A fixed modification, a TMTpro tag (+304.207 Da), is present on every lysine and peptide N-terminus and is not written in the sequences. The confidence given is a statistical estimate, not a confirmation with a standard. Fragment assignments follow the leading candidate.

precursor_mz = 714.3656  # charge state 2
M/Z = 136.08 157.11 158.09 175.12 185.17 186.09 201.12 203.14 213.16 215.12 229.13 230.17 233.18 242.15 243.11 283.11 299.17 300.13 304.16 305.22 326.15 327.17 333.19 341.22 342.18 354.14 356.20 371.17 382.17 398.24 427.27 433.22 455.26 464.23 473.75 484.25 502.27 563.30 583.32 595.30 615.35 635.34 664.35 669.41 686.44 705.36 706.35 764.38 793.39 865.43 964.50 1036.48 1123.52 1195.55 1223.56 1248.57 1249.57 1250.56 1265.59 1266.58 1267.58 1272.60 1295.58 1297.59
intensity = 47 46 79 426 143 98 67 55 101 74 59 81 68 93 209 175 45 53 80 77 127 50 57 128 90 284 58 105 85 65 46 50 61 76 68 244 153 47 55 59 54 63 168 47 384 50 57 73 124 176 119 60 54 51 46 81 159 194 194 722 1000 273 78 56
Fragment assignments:
- y1 +R, 175.12
- y3 +SA, 333.19
- y4 +M, 464.23
- y5 +V, 563.30
- y6 +T, 664.35
- y7 +E, 793.39
- y9 +NE, 1036.48
- b3 +SNE, 635.34
- b4 +E, 764.38
- b5 +T, 865.43
- b6 +V, 964.50
- y1-H2O, 157.11
- y1-NH3, 158.09
- y2-NH3, 229.13
- parent-H2O++, 705.36
- whole tag, 305.22
Putative peptide: SNEETVMSAR - 99%
Chemical formula: C51[13C]7H99N15[15N]2O22S
Explained intensity: 21%
Cleavages seen: 7 of 9
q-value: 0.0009
Source protein: Nuclear speckle splicing regulatory protein 1 (Nsrp1, Q5NCR9)
Location: 511-520
Taxon: Mus musculus
Precursor neutral mass: 1426.717 Da
Stretches of unproven order: N2-E3, S8-A9

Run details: The sample was prepared from Mus musculus. Experimental condition: run type: fraction series; material: hippocampus; fraction: 20. The peptides come from proteins digested with trypsin. Instrument and fragmentation method: Orbitrap Exploris 480, HCD.